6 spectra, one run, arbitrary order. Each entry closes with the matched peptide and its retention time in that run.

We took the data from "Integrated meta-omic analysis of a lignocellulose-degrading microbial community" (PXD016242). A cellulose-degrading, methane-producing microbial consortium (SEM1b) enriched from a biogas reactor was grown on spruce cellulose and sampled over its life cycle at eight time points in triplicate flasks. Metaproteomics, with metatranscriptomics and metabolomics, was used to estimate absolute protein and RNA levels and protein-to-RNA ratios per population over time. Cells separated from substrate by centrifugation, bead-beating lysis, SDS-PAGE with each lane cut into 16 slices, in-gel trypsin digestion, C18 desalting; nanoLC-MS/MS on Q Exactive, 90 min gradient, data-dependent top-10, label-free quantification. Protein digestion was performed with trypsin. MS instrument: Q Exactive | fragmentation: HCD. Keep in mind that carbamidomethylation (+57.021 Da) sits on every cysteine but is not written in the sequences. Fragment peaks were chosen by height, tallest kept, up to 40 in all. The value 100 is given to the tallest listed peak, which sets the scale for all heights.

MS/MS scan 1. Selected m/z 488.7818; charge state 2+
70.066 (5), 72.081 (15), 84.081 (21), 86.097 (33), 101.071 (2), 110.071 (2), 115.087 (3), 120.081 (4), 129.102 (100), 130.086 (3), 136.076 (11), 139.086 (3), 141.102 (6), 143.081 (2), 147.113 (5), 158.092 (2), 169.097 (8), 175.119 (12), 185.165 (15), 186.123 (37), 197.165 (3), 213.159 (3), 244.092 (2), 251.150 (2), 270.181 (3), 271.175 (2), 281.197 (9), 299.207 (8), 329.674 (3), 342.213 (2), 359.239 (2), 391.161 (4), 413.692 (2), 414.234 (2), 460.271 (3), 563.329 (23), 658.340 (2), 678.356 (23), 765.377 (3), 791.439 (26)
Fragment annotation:
Imm-K-NH3	84.081
Imm-L/I	86.097
Imm-F	120.081
y1-NH3	158.092
b2-NH3	169.097
y1	175.119
b2	186.123
y2-NH3	271.175
b3-H2O	281.197
b3	299.207
y3-NH3	342.213
y3	359.239
internal N(+0.98)GFA	391.161
b4	414.234
y8++	460.271
y5	563.329
y6	678.356
y7	791.439
Proposed peptides:
* GKLN(+0.98)GFALR	99%
Eluted at 16.9 min

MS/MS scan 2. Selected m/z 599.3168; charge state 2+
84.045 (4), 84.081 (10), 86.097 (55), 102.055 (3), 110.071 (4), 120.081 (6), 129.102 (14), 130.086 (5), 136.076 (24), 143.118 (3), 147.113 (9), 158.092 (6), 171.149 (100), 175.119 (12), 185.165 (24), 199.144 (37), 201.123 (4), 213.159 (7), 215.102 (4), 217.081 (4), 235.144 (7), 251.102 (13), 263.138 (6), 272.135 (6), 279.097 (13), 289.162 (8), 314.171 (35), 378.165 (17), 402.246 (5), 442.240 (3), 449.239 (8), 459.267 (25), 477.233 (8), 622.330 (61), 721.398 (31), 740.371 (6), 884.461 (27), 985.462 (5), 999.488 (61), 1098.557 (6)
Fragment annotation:
Imm-L/I	86.097
Imm-Y	136.076
y1-NH3	158.092
a2	171.149
y1	175.119
b2	199.144
internal VN(+0.98)	215.102
internal YV-CO	235.144
internal N(+0.98)Y-CO	251.102
internal YV	263.138
y3-NH3	272.135
internal N(+0.98)Y	279.097
y3	289.162
b3	314.171
internal VN(+0.98)Y	378.165
y4	402.246
y5-NH3	442.240
a4	449.239
y5	459.267
b4	477.233
y6	622.330
y7	721.398
y8	884.461
y9	999.488
y10	1098.557
Proposed peptides:
* VVN(+0.98)YVYGLGGR	99%
Eluted at 23.9 min

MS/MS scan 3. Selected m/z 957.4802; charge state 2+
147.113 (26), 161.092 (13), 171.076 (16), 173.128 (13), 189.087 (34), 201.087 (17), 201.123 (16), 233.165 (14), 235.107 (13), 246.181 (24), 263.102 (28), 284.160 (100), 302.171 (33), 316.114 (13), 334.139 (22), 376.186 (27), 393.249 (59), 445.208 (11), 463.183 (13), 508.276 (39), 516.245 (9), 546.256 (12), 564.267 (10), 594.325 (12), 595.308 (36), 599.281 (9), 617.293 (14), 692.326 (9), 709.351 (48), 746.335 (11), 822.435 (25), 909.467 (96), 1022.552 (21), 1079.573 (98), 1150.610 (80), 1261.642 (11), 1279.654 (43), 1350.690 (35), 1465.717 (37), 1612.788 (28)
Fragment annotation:
y1	147.113
a2	161.092
b2-H2O	171.076
internal SI-CO	173.128
b2	189.087
internal AE	201.087
internal SI	201.123
internal FD-CO	235.107
y2	246.181
internal FD	263.102
b3-H2O	284.160
b3	302.171
internal DAE	316.114
internal FDA	334.139
internal IFD	376.186
y3	393.249
internal FDAE	463.183
y4	508.276
b5-H2O	546.256
b5	564.267
y5	595.308
b6-H2O	617.293
y6-NH3	692.326
y6	709.351
b7-H2O	746.335
y7	822.435
y8	909.467
y9	1022.552
y10	1079.573
y11	1150.610
y12-H2O	1261.642
y12	1279.654
y13	1350.690
y14	1465.717
y15	1612.788
Proposed peptides:
* TSIFDAEAGISLNSN(+0.98)FVK	98%
Eluted at 48.8 min

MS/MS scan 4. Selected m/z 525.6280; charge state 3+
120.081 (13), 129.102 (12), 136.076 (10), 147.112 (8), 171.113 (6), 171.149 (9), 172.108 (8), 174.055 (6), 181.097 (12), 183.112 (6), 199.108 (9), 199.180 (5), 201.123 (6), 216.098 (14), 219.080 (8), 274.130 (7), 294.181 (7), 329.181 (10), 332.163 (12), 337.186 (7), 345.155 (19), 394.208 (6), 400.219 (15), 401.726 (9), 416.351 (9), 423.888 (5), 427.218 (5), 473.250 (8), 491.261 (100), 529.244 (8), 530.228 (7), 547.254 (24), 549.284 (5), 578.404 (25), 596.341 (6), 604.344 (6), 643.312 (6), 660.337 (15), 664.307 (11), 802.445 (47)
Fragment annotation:
y1-H2O	129.102
y1	147.112
internal PT-CO	171.113
internal PT-H2O	181.097
internal PT	199.108
b2	216.098
internal AM(+15.99)	219.080
b3	329.181
internal LAM(+15.99)	332.163
y2	337.186
internal PGW(+3.99)	345.155
y3	394.208
b4	400.219
y7++	401.726
y4-H2O	473.250
y4	491.261
b5-H2O	529.244
b5-NH3	530.228
b5	547.254
b6-CH4SO	596.341
y5	604.344
b6-NH3	643.312
b6	660.337
y7	802.445
Proposed peptides:
* TNLAM(+15.99)LIPTIPGW(+3.99)K	90%
Eluted at 49.6 min

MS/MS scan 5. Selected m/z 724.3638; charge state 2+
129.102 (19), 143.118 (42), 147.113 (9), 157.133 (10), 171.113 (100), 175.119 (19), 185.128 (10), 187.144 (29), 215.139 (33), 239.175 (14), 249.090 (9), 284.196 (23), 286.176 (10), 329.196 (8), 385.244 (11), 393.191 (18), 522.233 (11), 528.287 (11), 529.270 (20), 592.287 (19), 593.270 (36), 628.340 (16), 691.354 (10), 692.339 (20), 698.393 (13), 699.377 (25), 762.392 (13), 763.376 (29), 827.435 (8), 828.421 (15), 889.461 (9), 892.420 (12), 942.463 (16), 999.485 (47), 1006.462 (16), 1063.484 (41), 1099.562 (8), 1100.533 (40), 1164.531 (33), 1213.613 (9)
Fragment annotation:
a2	143.118
internal AL-CO	157.133
b2	171.113
y1	175.119
internal AL	185.128
internal LT-CO	187.144
internal LT	215.139
b3	284.196
internal ALT	286.176
b4	385.244
y3	393.191
y4	522.233
y5-CH4SO	529.270
y5	593.270
y6-CH4SO	628.340
y6	692.339
y7-CH4SO	699.377
y7	763.376
y8-CH4SO	828.421
y8	892.420
y9-CH4SO	942.463
y10-CH4SO	999.485
y9	1006.462
y10	1063.484
y11-CH4SO	1100.533
y11	1164.531
y12-CH4SO	1213.613
Proposed peptides:
* VALTGNEAVAQ(+0.98)AM(+15.99)R	99%
Eluted at 15.8 min

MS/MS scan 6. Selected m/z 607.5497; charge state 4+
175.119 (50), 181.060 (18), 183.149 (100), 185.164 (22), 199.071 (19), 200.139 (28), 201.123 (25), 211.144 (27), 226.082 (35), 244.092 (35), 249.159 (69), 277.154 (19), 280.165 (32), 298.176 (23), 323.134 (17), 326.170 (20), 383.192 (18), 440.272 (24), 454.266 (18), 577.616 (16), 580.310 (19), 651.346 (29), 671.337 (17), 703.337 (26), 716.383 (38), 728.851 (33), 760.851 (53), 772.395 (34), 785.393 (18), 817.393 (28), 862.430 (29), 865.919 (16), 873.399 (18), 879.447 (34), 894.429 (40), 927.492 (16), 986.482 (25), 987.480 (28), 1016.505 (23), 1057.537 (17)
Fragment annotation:
y1	175.119
internal PI-CO	183.149
internal IS	201.123
internal PI	211.144
b2-H2O	226.082
b2	244.092
internal PIS-H2O	280.165
internal PIS	298.176
b3-H2O	323.134
internal PLD	326.170
internal GPLD	383.192
y3	440.272
internal PISVG	454.266
y13+++	577.616
y10-CH4SO++	671.337
y10++	703.337
y5	716.383
y11-CH4SO++	728.851
y11++	760.851
y12-CH4SO++	785.393
y12++	817.393
y14-CH4SO++	862.430
y13++	865.919
y6	879.447
y14++	894.429
y16++	987.480
y7	1016.505
Proposed peptides:
* ENPISVGPLDLQ(+0.98)M(+15.99)HYFEHKR	95%
Eluted at 26.5 min